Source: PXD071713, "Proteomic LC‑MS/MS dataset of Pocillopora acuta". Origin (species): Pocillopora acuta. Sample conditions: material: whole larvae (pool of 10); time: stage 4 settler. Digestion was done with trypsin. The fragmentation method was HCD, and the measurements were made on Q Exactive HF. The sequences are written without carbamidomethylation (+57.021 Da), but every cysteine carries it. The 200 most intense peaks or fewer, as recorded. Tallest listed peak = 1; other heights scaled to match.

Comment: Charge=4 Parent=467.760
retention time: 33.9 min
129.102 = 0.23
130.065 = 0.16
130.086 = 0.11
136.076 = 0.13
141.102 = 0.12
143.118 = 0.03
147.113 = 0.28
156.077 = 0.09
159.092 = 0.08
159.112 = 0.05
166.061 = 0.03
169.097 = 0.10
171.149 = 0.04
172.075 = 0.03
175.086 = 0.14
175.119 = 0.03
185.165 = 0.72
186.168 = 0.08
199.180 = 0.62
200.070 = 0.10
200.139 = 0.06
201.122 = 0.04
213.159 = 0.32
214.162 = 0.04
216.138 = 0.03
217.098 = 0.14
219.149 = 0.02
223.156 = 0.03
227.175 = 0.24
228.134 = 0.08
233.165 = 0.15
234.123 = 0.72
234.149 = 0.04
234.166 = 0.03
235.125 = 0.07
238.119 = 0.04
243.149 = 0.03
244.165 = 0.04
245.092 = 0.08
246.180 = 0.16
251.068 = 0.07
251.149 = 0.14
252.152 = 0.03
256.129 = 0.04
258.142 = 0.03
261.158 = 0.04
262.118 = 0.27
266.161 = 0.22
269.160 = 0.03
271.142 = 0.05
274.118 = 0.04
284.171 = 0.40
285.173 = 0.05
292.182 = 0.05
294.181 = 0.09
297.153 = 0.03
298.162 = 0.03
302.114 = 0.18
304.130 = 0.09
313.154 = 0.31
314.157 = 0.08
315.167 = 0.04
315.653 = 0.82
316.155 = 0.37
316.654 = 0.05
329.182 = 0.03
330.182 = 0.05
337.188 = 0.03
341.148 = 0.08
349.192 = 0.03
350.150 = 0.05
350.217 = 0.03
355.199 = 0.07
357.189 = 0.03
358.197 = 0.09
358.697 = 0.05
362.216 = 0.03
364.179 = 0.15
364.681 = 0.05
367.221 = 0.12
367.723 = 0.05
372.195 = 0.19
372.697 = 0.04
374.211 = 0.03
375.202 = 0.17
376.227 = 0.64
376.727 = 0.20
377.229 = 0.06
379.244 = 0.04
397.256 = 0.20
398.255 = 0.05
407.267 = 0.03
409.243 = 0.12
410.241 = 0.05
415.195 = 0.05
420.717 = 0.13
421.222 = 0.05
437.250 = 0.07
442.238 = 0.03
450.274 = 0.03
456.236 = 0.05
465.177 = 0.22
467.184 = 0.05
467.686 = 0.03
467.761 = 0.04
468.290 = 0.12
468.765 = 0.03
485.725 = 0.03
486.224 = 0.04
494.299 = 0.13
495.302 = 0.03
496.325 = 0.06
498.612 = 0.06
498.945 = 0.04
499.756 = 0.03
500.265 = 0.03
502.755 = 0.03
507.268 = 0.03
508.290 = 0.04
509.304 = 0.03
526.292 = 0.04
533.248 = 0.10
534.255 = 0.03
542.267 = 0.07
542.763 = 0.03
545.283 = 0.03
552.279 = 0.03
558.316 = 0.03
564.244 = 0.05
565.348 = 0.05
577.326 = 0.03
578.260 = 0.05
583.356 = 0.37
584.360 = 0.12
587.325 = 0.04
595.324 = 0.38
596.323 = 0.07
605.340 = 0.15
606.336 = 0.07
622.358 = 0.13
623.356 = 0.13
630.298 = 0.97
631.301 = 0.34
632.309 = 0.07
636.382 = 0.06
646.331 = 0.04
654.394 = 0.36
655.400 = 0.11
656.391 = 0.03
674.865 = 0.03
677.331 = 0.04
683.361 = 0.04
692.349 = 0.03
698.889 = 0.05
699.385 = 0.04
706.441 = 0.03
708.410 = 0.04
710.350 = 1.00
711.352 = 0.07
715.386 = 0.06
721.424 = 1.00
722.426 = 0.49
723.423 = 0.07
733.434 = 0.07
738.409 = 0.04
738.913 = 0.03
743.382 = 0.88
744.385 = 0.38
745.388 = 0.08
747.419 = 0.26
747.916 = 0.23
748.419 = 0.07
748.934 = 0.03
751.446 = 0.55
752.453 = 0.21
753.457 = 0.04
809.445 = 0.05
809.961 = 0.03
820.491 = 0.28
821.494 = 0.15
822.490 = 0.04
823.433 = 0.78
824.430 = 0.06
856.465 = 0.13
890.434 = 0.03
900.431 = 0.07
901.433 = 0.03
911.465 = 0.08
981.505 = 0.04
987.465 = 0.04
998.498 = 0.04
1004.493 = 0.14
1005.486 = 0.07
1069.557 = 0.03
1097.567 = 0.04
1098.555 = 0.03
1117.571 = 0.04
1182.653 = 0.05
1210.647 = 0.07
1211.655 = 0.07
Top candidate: NFIPNRFDIPASVIHK, confident, 99%
PTMs: none
Formula: C87H134N24O22
Monoisotopic mass: 1867.0105 Da
Share of listed intensity explained: 41%
Observed mass: 1867.011 Da
Order not shown by the fragments: N1-F2, N5-D8
Assignments:
129.102	y1-H2O
130.086	y1-NH3
147.113	y1
234.123	a2
235.125	a2 M+1
238.119	int PAS-H2O
245.092	b2-NH3
256.129	int PAS
262.118	b2
266.161	y2-H2O
284.171	y2
285.173	y2 M+1
292.182	y5++
350.217	int VIH
355.199	int PASV
357.189	b3-H2O
367.221	y7-H2O++
367.723	y7-H2O++ M+1
374.211	y13++++
375.202	b3
376.227	y7++
376.727	y7++ M+1
377.229	y7++ M+2
379.244	y3-H2O
397.256	y3
437.250	int SVIH
467.761	precursor++++
496.325	y4
498.612	y13+++
498.945	y13+++ M+1
502.755	b8++
533.248	int NRFD
534.255	int NRFD M+1
565.348	y5-H2O
583.356	y5
584.360	y5 M+1
605.340	int PASVIH
630.298	int PNRFD
631.301	int PNRFD M+1
632.309	int PNRFD M+2
636.382	y6-H2O
654.394	y6
655.400	y6 M+1
698.889	y12++
699.385	y12++ M+1
733.434	y7-H2O
738.409	y13-H2O++
738.913	y13-H2O++ M+1
743.382	int PNRFDI
744.385	int PNRFDI M+1
745.388	int PNRFDI M+2
747.419	y13++
747.916	y13++ M+1
748.419	y13++ M+2
751.446	y7
752.453	y7 M+1
753.457	y7 M+2
987.465	b8-NH3
1004.493	b8
1117.571	b9